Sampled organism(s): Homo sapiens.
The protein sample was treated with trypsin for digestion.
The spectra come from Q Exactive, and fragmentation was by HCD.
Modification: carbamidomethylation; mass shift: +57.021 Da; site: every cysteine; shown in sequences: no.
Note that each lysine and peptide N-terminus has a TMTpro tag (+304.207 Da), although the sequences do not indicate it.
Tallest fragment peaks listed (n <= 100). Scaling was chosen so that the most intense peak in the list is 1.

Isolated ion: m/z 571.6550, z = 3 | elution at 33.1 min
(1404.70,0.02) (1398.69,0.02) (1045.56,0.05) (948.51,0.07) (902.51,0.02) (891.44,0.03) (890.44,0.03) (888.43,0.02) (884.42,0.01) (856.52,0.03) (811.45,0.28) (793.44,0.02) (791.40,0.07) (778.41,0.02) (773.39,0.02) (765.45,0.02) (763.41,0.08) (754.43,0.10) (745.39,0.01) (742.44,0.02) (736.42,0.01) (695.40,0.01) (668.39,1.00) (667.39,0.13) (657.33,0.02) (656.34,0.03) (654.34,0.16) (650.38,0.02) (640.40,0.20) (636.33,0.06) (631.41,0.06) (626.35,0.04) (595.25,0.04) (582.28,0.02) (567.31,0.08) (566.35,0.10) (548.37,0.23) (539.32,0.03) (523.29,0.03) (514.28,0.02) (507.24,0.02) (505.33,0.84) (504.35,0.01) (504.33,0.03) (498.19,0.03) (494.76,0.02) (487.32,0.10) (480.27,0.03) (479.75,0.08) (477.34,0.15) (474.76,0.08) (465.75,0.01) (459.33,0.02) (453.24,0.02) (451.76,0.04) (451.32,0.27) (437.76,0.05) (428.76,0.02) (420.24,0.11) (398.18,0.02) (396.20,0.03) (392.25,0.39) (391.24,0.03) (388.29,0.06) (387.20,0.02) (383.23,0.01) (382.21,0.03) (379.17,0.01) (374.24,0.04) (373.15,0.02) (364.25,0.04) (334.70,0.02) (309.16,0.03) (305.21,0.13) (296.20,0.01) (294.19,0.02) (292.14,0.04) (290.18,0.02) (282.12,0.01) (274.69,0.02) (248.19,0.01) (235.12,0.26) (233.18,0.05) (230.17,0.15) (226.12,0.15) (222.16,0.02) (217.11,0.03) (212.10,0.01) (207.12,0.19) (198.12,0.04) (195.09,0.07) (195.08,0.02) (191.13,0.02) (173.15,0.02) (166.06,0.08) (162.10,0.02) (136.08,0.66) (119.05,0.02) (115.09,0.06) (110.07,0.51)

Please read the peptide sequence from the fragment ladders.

Precursor m/z 571.6550, charge 3+, neutral mass 1711.943 Da.

We read the y series from the C-terminus, starting from water plus a proton (19.018):
y1 451.32: +432.30 = K(+304.21)
y2 566.35: +115.03 = D
y3 667.39: +101.04 = T
y4 754.43: +87.04 = S
y5 811.45: +57.02 = G
y6 948.51: +137.06 = H
y7 1045.56: +97.05 = P
Last y ion to whole peptide (MH+): 667.39 = an open gap

We read the b series from the N-terminus, starting from a proton (1.007):
b1 392.25: +391.24 = S with the terminal +304.21
b2 505.33: +113.08 = L/I
b3 668.39: +163.06 = Y
b4 765.45: +97.06 = P
b5 902.51: +137.06 = H

The matching peptide is SIYPHGSTDK; 1711.939 Da is its calculated mass. Caveat: nothing in these steps tells L from I.

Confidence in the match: 99%
Ion assignments:
668.39 → b(3)+
505.33 → b(2)+
136.08 → immonium Y
110.07 → immonium H
392.25 → b(1)+
811.45 → y(5)+
451.32 → y(1)+
235.12 → internal-PH
640.40 → a(3)+
207.12 → internal-PH-CO
477.34 → a(2)+
667.39 → y(3)+
305.21 → intact tag
754.43 → y(4)+
487.32 → b(2)-H2O+
566.35 → y(2)+
474.76 → y(6)++
195.09 → internal-HG
948.51 → y(6)+
1045.56 → y(7)+
595.25 → internal-PHGSTD
364.25 → a(1)+
451.76 → b(5)++
292.14 → internal-PHG
480.27 → b(6)++
523.29 → y(7)++
765.45 → b(4)+
902.51 → b(5)+
650.38 → b(3)-H2O+
398.18 → internal-YPH
793.44 → y(5)-H2O+
514.28 → y(7)-H2O++
465.75 → y(6)-H2O++
379.17 → internal-PHGS
282.12 → internal-HGS
736.42 → y(4)-H2O+